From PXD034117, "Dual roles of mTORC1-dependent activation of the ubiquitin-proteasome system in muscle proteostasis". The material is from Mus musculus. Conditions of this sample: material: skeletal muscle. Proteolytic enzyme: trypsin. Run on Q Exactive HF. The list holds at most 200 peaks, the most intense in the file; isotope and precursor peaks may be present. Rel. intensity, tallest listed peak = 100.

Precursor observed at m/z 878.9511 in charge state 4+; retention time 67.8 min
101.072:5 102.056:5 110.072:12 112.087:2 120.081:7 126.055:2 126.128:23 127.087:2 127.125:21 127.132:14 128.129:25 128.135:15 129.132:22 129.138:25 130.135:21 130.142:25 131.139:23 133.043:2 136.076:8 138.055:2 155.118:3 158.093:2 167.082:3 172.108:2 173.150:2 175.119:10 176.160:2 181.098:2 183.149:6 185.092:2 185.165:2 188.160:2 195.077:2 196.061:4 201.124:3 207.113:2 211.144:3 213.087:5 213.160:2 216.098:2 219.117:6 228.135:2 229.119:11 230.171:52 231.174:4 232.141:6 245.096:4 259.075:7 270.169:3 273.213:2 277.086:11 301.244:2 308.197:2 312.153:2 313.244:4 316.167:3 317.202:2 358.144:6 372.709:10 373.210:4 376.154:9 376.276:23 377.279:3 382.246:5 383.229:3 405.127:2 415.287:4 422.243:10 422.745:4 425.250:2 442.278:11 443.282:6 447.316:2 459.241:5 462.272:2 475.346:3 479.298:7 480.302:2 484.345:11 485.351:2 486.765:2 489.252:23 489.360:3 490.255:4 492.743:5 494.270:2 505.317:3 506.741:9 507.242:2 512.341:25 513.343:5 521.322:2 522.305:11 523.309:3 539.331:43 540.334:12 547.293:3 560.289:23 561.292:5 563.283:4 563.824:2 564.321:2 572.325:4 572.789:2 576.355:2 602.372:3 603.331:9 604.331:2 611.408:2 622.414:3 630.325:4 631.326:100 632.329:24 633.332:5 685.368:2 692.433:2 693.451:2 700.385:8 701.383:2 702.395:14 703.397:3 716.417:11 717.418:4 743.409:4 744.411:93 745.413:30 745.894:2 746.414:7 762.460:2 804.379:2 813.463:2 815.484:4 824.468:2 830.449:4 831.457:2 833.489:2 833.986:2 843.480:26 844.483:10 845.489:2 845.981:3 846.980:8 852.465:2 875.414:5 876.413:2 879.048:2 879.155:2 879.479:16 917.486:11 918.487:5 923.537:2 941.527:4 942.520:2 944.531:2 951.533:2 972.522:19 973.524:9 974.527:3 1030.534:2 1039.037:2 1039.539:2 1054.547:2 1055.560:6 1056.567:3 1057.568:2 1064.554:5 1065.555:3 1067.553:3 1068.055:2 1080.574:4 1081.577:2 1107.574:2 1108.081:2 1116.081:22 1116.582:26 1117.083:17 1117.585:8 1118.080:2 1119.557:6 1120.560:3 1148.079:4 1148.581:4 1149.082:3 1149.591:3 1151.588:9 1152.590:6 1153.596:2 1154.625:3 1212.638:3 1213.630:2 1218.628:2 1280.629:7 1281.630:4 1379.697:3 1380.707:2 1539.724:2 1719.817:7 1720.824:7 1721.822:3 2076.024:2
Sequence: (tmt)-SGDAAIVEM(ox)VPGK(tmt)PM(ox)C(cam)VESFSQYPPLGR, confident, 99%
PTMs: a TMT 6/10/11-plex tag on the N-terminus, oxidation on M9, a TMT 6/10/11-plex tag on K13, oxidation on M15 and carbamidomethylation on C16
Mass error: +5.6 ppm
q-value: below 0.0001
From protein: Elongation factor 1-alpha 2 (Eef1a2, P62631)
Residues: 396-423
Protein's organism: Mus musculus
Neutral mass: 3511.775 Da
Order not fixed by the main ion series: G2-D3, P11-M15, P25-L26
Peak assignments: 101.07 imm. Q | 102.06 imm. E | 112.09 imm. R-NH3 | 120.08 imm. F | 126.13 reporter ion | 127.13 reporter ion | 127.13 reporter ion | 128.13 reporter ion | 128.14 reporter ion | 129.13 reporter ion | 129.14 reporter ion | 130.14 reporter ion | 130.14 reporter ion | 131.14 reporter ion | 133.04 imm. C(cam) | 136.08 imm. Y | 158.09 y1-NH3 | 175.12 y1 | 183.15 int. PL-CO | 185.17 int. IV-CO | 201.12 int. VE-CO | 211.14 int. PL | 213.16 int. IV | 216.10 int. SQ | 229.12 int. VE | 230.17 whole tag | 231.17 whole tag isotope | 232.14 y2 | 245.10 int. PM(ox) | 259.08 int. EM(ox)-H2O | 270.17 y5(2+) | 277.09 int. EM(ox) | 308.20 int. PPL | 317.20 b1 | 358.14 int. VEM(ox)-H2O | 376.15 int. VEM(ox) | 405.13 int. PM(ox)C(cam) | 415.29 int. GK(tmt) | 425.25 y4-NH3 | 442.28 y4 | 443.28 y4 isotope | 489.25 b3 | 490.26 b3 isotope | 512.34 int. PGK(tmt) | 513.34 int. PGK(tmt) isotope | 522.31 y5-NH3 | 523.31 y5-NH3 isotope | 539.33 y5 | 540.33 y5 isotope | 560.29 b4 | 561.29 b4 isotope | 603.33 a5 | 604.33 a5 isotope | 611.41 int. VPGK(tmt) | 631.33 b5 | 632.33 b5 isotope | 633.33 b5 2nd isotope | 685.37 y6-NH3 | 702.40 y6 | 703.40 y6 isotope | 716.42 a6 | 717.42 a6 isotope | 744.41 b6 | 745.41 b6 isotope | 746.41 b6 2nd isotope | 815.48 a7 | 830.45 y7 | 831.46 y7 isotope | 843.48 b7 | 844.48 b7 isotope | 845.49 b7 2nd isotope | 917.49 y8 | 918.49 y8 isotope | 944.53 a8 | 972.52 b8 | 973.52 b8 isotope | 974.53 b8 2nd isotope | 1055.56 b9-CH4SO | 1056.57 b9-CH4SO isotope | 1057.57 b9-CH4SO 2nd isotope | 1064.55 y9 | 1065.56 y9 isotope | 1116.08 y18-CH4SO(2+) | 1116.58 y18-CH4SO(2+) isotope | 1117.08 y18-CH4SO(2+) 2nd isotope | 1117.59 y18-CH4SO(2+) 3rd isotope | 1119.56 b9 | 1120.56 b9 isotope | 1148.08 y18(2+) | 1148.58 y18(2+) isotope | 1149.08 y18(2+) 2nd isotope | 1149.59 y18(2+) 3rd isotope | 1151.59 y10 | 1152.59 y10 isotope | 1153.60 y10 2nd isotope | 1154.63 b10-CH4SO | 1218.63 b10 | 1280.63 y11 | 1281.63 y11 isotope | 1379.70 y12 | 1380.71 y12 isotope | 1539.72 y13 | 1719.82 y15-CH4SO | 1720.82 y15-CH4SO isotope | 1721.82 y15-CH4SO 2nd isotope